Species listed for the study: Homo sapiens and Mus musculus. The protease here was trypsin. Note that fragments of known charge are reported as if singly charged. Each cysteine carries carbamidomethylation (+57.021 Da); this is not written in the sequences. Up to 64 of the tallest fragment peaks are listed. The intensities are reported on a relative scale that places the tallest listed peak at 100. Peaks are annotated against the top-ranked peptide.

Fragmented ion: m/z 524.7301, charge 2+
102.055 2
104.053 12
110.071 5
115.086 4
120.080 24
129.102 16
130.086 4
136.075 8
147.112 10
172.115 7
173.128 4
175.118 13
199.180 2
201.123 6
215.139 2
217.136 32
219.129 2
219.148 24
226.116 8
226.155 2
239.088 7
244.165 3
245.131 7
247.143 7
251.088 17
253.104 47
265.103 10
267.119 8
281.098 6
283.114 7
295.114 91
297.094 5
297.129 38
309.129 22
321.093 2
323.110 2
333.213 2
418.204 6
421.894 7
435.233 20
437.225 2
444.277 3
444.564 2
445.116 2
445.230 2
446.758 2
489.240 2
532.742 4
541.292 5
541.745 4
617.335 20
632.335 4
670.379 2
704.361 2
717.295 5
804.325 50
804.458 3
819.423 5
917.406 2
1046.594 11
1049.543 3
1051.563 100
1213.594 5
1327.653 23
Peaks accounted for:
| m/z | ion |
|---|---|
| 147.112 | y1 +K |
| 804.325 | y6 |
| 917.406 | y7 +I |
| 245.131 | b2 +MI |
| 129.102 | y1-18 |
| 130.086 | y1-17 |
| 217.136 | a2 |
| 102.055 | E immonium |
| 104.053 | M immonium |
| 120.080 | F immonium |
Sequences that fit:
1. MIM[+15.9949]SFEM[+15.9949]K | high, 90%
Mods: oxidation on M3 and oxidation on M7
Formula: C44H73N9O14S3
Monoisotopic mass: 1047.4439 Da
Share of listed intensity explained: 21%
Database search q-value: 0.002